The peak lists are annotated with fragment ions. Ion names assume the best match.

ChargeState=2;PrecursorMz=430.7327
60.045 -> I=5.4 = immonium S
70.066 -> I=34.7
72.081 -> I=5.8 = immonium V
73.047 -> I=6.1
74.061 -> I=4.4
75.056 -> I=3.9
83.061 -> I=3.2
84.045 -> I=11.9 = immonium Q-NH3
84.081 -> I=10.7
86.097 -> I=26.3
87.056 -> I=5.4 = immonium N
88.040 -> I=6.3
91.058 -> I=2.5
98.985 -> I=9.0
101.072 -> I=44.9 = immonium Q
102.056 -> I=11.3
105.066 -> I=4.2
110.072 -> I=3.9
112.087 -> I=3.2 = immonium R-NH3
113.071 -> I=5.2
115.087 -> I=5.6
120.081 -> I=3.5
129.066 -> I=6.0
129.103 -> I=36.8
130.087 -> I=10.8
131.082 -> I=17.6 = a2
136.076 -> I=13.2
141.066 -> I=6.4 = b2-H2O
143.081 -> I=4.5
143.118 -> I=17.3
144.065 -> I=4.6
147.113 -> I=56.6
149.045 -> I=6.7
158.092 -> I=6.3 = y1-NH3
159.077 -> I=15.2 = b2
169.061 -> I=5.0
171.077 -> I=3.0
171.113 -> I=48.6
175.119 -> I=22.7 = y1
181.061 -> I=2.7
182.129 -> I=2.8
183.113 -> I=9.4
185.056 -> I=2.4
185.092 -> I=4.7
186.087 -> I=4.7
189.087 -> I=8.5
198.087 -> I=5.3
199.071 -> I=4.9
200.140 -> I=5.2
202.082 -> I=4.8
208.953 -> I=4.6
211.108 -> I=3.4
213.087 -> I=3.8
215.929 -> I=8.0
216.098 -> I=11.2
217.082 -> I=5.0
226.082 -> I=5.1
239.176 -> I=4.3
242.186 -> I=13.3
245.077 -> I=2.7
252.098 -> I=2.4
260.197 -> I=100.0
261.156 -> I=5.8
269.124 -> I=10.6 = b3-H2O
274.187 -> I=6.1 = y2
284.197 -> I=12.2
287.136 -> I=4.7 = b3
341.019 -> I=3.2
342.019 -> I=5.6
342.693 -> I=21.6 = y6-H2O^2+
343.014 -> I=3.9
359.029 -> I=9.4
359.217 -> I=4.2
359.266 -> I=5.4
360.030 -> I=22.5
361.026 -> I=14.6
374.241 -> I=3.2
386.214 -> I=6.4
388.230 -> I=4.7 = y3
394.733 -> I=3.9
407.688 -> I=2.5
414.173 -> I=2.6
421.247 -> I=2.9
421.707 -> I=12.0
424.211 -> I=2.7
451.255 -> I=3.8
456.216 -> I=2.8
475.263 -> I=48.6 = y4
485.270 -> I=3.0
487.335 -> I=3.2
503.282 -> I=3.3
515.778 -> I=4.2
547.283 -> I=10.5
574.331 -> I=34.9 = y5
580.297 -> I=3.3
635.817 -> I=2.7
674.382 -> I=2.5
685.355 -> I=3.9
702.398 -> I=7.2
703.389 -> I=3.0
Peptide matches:
- ASQVSNVR, 0.99
Calculated monoisotopic mass: 859.4512 Da | Cleavages seen: 6 of 7 | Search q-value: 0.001 | From protein: Uncharacterized protein (Esi_0115_0034, D7FHY2) | Taxon: Ectocarpus siliculosus | Observed mass: 859.451 Da | Stretches of unproven order: A1-S2

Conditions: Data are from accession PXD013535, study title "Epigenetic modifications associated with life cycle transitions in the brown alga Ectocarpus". The sample material stems from Ectocarpus siliculosus. The sample: strain: Ec32; material: histones from isolated nuclei; extract: acid-extracted histones, SDS-PAGE gel band, protease digest. Protease: trypsin. The instrument was Q Exactive HF-X, and the fragmentation method was HCD.